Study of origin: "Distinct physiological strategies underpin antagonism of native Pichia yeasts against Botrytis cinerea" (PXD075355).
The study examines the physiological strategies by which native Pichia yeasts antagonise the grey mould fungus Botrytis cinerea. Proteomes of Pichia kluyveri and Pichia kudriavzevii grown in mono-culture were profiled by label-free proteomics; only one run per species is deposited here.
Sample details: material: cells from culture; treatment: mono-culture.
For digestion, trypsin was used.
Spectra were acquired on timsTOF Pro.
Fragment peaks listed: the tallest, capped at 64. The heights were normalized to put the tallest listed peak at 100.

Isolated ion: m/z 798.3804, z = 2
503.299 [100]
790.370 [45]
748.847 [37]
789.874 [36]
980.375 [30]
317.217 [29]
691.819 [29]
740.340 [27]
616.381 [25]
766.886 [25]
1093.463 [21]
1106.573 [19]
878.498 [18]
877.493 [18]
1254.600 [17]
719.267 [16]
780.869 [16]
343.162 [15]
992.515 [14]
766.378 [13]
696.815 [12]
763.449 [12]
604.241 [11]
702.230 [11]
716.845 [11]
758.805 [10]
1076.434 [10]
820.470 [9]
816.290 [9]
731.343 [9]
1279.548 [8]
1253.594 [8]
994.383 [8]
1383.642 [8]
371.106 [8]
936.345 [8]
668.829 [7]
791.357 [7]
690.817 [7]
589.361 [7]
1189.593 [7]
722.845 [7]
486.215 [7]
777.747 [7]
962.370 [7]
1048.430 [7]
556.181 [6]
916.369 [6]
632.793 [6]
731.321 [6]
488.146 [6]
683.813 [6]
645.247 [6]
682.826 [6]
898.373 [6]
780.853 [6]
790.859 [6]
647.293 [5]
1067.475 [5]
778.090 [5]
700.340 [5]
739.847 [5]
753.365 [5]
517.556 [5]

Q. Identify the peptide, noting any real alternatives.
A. VNEM[+15.9949]NDGGFIWLGK - high, 99%

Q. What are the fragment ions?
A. 503.299 (y4), 790.370 (parent-17^2 isotope), 748.847 (y13^2), 789.874 (parent-17^2), 980.375 (b9), 317.217 (y3), 691.819 (y12^2), 740.340 (y13-17^2), 616.381 (y5), 766.886 (parent-64^2 isotope), 1093.463 (b10), 1106.573 (y10), 878.498 (y8 isotope), 877.493 (y8), 719.267 (b6), 343.162 (b3), 992.515 (y9), 766.378 (parent-64^2), 763.449 (y6), 604.241 (b5), 702.230 (b6-17), 716.845 (y13-64^2), 1076.434 (b10-17), 820.470 (y7), 816.290 (b8-17), 1279.548 (b11), 1253.594 (y11), 1189.593 (y11-64), 962.370 (b9-18), 682.826 (y12-18^2), 739.847 (y13-18^2)

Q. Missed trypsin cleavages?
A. No site was missed.

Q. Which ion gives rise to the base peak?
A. The ion at m/z 503.299 is y4, corresponding to the last 4 residues (WLGK), charge 1+.

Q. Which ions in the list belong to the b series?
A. b3, b5, b6, b9, b10 and b11.